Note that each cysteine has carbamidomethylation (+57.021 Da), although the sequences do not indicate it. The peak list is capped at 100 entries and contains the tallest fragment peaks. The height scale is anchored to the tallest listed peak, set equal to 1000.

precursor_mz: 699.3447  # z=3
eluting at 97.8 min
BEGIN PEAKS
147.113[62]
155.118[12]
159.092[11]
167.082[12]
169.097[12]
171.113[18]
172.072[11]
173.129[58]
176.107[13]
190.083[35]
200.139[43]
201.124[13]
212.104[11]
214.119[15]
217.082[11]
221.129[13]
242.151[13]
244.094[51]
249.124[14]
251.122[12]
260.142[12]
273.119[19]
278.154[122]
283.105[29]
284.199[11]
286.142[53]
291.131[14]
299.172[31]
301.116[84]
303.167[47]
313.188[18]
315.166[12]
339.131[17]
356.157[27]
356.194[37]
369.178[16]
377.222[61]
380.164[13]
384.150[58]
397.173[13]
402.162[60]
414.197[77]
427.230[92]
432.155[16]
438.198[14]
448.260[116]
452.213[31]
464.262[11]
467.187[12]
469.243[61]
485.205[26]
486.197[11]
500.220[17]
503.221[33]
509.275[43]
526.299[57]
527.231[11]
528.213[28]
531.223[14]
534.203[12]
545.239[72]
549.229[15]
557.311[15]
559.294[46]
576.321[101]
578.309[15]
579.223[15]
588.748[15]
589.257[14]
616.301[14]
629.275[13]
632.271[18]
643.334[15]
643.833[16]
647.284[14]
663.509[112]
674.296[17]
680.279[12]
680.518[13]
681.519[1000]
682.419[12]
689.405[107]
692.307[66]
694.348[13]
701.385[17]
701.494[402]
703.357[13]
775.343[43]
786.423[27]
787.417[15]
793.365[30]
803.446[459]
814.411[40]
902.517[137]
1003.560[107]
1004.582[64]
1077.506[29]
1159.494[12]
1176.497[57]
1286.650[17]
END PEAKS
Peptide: LGDQMFTN(deam)GQTVNLQAVMK, moderate; alternatively LGDQMFTNGQ(deam)TVNLQAVMK, very weak
The fragments leave the site open.
Protein's organism: Homo sapiens
Ions assigned for the leading candidate: y1+ 147.113, b2+ 171.113, y2-H2O+ 260.142, y2+ 278.154, b3+ 286.142, int QAV 299.172, int GDQ 301.116, int LQA 313.188, int TVN 315.166, int NLQ 356.194, y3+ 377.222, int MFT 380.164, b4-NH3+ 397.173, int TN(deam)GQ 402.162, b4+ 414.197, int NLQA 427.230, int GDQM 432.155, y4+ 448.260, b5-H2O+ 527.231, b5-NH3+ 528.213, b5+ 545.239, y10-H2O++ 557.311, y5-NH3+ 559.294, y5+ 576.321, y12-H2O++ 643.334, y12-NH3++ 643.833, b6-H2O+ 674.296, y6+ 689.405, b6+ 692.307, y13-NH3++ 694.348, b7-H2O+ 775.343, y7-NH3+ 786.423, b7+ 793.365, y7+ 803.446, y8+ 902.517, y9+ 1003.560, b11-H2O+ 1176.497, y12-NH3+ 1286.650

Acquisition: The sample is from Homo sapiens. The sample: treatment: SP1 motif DNA; method: label-free; digestion: trypsin and LysC. Proteolytic enzyme: trypsin. Fragmentation | HCD.